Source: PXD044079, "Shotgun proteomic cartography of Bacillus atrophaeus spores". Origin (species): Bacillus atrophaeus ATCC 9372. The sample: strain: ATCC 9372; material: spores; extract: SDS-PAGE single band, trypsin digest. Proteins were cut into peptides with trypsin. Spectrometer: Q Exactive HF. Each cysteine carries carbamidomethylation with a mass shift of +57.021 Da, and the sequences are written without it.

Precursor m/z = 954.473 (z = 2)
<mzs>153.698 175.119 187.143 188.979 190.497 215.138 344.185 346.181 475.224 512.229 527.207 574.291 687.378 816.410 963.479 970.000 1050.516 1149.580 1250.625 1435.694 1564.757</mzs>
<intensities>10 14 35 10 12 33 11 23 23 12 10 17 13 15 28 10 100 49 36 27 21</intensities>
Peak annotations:
- 175.119: y1
- 187.143: a2
- 215.138: b2
- 344.185: b3
- 346.181: y3
- 475.224: y4
- 512.229: b5-18
- 574.291: y5
- 687.378: y6
- 816.410: y7
- 963.479: y8
- 1050.516: y9
- 1149.580: y10
- 1250.625: y11
- 1435.694: y13
- 1564.757: y14
Proposed peptides:
  TLEEGQTVSFEIVEGNR | confident
Monoisotopic mass: 1906.9272 Da; Explained intensity: 90%; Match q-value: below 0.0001; Organism: Bacillus atrophaeus; Precursor neutral mass: 1906.931 Da